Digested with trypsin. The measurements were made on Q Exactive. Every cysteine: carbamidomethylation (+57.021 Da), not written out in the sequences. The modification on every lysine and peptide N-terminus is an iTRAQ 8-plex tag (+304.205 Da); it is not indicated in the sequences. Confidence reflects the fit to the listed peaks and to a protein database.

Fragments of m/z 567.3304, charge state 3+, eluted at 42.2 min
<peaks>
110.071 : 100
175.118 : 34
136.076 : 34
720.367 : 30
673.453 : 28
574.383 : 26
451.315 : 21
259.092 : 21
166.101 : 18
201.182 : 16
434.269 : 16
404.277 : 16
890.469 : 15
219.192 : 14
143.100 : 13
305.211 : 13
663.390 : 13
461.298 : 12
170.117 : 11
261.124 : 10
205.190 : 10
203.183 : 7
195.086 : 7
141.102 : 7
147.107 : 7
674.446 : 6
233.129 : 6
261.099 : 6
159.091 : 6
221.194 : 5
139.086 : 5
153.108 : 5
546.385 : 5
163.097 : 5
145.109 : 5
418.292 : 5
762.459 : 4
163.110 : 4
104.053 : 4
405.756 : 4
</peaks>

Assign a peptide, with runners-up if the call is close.
#1 VGLVHGLPYVADR [99%]

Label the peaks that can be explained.
110.071 → imm(H)
136.076 → imm(Y)
175.118 → y1
195.086 → int(HG)
233.129 → int(PY-CO)
261.124 → int(PY)
305.211 → cleaved tag
404.277 → b1
405.756 → b5 2+
434.269 → b6 2+
461.298 → b2
546.385 → a3
574.383 → b3
673.453 → b4
720.367 → y6
890.469 → y8

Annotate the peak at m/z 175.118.
m/z 175.118 is labelled y1, which refers to the last residue (R), charge 1+.

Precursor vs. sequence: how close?
Using the theoretical m/z of 567.3314, one obtains an error of -1.8 ppm.

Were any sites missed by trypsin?
Count: 0.

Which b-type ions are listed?
b1, b2, b3, b4, b5 and b6.